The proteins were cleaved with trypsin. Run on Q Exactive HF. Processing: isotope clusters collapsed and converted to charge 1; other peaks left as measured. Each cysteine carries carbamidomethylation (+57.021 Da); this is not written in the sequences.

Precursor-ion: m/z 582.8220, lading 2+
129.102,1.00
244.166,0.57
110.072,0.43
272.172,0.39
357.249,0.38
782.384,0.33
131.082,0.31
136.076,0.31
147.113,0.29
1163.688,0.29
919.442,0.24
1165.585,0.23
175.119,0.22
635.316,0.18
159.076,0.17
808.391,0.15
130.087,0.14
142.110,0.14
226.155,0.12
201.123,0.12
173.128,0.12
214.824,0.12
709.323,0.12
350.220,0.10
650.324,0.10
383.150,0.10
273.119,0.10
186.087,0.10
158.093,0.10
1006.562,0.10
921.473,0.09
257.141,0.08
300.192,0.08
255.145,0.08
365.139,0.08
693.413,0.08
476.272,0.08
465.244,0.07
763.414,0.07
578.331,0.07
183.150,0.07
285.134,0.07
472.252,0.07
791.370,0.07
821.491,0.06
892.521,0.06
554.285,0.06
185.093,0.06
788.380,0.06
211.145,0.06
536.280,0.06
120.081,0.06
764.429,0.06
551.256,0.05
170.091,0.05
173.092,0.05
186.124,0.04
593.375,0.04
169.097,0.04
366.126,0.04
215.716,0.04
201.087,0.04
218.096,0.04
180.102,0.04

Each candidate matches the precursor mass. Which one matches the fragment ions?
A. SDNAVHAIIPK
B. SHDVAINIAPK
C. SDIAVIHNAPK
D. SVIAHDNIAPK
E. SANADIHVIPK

The answer is E.

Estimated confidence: very high
Identified fragments:
110.072 Imm-H
129.102 y(1)-H2O
130.087 y(1)-NH3
131.082 a(2)
147.113 y(1)
159.076 b(2)
226.155 y(2)-H2O
244.166 y(2)
273.119 b(3)
350.220 internal-IHV
357.249 y(3)
465.244 internal-DIHV
593.375 y(5)
709.323 b(7)
791.370 b(8)-NH3
808.391 b(8)
821.491 y(7)
892.521 y(8)
921.473 b(9)
1006.562 y(9)